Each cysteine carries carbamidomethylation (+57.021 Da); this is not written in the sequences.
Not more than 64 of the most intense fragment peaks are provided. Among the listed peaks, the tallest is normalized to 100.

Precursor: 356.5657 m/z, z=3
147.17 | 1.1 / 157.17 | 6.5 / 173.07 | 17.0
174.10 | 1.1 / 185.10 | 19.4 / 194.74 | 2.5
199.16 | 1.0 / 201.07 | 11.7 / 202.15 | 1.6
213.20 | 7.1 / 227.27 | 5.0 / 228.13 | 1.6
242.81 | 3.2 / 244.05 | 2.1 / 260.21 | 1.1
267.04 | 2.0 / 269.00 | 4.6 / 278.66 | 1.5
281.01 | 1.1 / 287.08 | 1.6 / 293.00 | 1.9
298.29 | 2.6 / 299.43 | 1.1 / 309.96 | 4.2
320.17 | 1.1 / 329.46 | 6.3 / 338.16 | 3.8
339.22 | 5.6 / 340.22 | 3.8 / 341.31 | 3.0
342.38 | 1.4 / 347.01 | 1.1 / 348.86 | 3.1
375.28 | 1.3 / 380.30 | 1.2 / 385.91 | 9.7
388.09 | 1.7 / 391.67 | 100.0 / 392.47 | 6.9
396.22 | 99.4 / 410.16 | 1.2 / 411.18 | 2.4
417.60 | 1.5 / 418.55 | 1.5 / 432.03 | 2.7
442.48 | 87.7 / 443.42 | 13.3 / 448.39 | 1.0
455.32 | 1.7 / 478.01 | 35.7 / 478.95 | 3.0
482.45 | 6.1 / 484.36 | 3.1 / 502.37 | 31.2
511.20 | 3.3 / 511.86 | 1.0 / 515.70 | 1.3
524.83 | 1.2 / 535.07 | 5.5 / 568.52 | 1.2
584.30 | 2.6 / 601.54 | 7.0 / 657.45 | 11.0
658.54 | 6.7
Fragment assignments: 157.17 (a2), 185.10 (b2), 298.29 (b3), 385.91 (y7(2+)), 411.18 (b4), 442.48 (y8(2+)), 478.01 (y9(2+)), 657.45 (y6)
Assignment: IAIIPGDLKK [99%]
Modifications: none | Error: +0.2 ppm | Matched intensity: 30% | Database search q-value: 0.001 | Observed mass: 1066.675 Da | Termini: one end was not made by the enzyme

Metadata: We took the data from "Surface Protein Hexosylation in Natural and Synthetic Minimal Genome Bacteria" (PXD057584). Species in the dataset: Mycoplasmoides genitalium G37 and Mycoplasma mycoides subsp. capri str. GM12. Recorded for this sample: strain: JCVI-Syn3A; material: membrane-enriched cell fraction; genotype: synthetic minimal genome; medium: SP4 medium with 3 mg/mL maltose; time: stationary phase; extract: trypsin/Lys-C digest, C18 cleanup. For digestion, trypsin was used. MS instrument: LTQ Orbitrap Velos Pro. Fragment m/z values are accurate only to about 0.5.